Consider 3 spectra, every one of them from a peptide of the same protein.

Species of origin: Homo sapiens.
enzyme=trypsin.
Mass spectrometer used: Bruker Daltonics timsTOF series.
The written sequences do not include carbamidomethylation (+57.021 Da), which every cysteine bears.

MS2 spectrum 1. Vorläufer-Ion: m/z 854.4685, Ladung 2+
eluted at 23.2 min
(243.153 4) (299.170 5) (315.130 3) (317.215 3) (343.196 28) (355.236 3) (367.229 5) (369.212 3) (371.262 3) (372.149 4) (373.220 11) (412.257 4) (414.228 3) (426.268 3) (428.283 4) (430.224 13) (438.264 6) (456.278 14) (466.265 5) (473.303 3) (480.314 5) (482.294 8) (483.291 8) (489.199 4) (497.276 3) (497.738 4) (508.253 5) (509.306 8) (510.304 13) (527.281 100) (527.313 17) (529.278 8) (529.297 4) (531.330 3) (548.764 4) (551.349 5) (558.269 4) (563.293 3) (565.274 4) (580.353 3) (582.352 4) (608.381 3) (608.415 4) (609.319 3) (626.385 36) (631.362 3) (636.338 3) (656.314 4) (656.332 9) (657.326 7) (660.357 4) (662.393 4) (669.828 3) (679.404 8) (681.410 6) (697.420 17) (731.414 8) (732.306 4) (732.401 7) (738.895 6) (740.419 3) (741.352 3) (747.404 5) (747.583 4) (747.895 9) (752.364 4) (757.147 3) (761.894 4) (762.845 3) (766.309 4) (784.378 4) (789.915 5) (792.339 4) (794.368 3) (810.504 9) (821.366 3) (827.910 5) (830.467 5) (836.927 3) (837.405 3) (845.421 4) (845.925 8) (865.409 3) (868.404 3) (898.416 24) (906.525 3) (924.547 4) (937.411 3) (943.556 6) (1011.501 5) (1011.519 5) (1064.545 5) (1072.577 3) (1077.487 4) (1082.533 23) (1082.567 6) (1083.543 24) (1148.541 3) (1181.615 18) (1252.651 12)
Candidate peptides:
* TLQLAVAINQEPPDAK (high, 99%)
Fragment matches: [(527.281, "y5"), (626.385, "b6"), (343.196, "b3"), (898.416, "y8"), (1083.543, "y10 13C"), (1082.533, "y10"), (1181.615, "y11"), (697.420, "b7"), (527.313, "b5"), (456.278, "b4"), (430.224, "y4"), (1252.651, "y12"), (656.332, "y6"), (810.504, "b8"), (679.404, "b7-H2O"), (509.306, "b5-H2O"), (438.264, "b4-H2O"), (738.895, "y14-NH3++"), (299.170, "internal-AIN"), (1064.545, "y10-H2O"), (747.404, "y14++"), (1011.519, "y9"), (924.547, "b9"), (372.149, "internal-NQE"), (428.283, "a4"), (412.257, "internal-QLAV"), (784.378, "y7"), (497.738, "y9-NH3++"), (608.381, "b6-H2O"), (906.525, "b9-H2O"), (426.268, "internal-LQLA")]

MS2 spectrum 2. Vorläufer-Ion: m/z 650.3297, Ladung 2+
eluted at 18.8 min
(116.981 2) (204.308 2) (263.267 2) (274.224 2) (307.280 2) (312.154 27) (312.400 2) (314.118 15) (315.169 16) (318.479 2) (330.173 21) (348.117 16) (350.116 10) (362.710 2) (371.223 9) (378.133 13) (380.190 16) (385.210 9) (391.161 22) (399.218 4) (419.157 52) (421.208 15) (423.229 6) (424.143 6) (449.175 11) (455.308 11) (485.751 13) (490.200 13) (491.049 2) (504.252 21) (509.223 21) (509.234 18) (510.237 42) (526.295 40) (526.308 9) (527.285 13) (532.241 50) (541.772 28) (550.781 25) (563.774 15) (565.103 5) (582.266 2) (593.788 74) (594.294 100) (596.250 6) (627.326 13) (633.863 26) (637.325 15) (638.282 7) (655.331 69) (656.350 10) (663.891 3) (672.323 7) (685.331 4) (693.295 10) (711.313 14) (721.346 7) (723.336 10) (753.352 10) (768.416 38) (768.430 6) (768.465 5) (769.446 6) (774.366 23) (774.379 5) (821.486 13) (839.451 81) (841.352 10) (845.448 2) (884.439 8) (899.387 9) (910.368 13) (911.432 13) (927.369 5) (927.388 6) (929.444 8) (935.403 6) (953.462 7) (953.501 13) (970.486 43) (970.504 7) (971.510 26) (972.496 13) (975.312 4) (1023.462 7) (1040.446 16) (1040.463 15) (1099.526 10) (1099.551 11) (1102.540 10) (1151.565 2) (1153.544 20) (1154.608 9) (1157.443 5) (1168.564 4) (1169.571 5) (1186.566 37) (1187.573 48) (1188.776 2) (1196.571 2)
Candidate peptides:
* ISEMALEHELK (high, 99%)
Fragment matches: [(594.294, "y10++ 13C"), (839.451, "y7"), (593.788, "y10++"), (655.331, "y5"), (419.157, "internal-SEMA"), (532.241, "b5"), (1187.573, "y10 13C"), (526.295, "y4"), (1186.566, "y10"), (312.154, "b3-H2O"), (774.366, "b7"), (1153.544, "b10"), (509.234, "internal-LEHE"), (348.117, "internal-SEM"), (380.190, "internal-LEH"), (637.325, "y5-H2O"), (1040.463, "b9"), (485.751, "y8++"), (911.432, "b8"), (1099.551, "y9"), (371.223, "y3-H2O"), (953.462, "y8-NH3"), (970.504, "y8"), (768.430, "y6"), (1169.571, "y10-H2O 13C"), (1168.564, "y10-H2O")]

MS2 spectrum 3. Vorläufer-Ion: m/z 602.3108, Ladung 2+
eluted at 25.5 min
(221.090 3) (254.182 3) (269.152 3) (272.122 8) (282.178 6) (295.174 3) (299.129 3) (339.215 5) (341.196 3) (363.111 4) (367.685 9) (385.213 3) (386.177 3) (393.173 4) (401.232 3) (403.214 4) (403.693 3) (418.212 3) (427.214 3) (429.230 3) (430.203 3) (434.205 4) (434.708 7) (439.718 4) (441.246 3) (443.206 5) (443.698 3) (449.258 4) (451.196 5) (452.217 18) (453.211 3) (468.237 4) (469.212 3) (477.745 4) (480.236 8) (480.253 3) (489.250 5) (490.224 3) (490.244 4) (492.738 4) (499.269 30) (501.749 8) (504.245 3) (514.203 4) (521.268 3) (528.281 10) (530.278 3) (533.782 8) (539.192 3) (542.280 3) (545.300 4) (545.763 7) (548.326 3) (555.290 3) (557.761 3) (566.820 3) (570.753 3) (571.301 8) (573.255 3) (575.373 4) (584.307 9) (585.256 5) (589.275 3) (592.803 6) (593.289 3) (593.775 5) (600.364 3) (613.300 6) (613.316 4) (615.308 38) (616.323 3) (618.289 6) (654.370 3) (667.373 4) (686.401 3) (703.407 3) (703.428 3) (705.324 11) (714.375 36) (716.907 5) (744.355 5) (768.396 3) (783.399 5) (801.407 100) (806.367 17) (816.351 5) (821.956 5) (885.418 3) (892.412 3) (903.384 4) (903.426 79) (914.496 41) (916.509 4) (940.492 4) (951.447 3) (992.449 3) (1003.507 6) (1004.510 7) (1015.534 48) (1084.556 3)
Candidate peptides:
* TSTLSVSSFFK (high, 99%)
Fragment matches: [(801.407, "y7"), (1015.534, "y9"), (914.496, "y8"), (615.308, "y5"), (714.375, "y6"), (499.269, "y9-H2O++"), (528.281, "y4"), (272.122, "b3-H2O"), (571.301, "b6-H2O"), (783.399, "y7-H2O"), (490.244, "b5"), (403.214, "b4"), (1084.556, "y10-H2O"), (441.246, "y3")]
Likely interfering peptide: LSVPTSEWQR, charge 2, m/z 601.81; its peaks: y3 489.250, y4 618.289, y5 705.324, y6 806.367, y7 903.426

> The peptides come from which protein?
Dedicator of cytokinesis protein 8 (DOCK8, Q8NF50).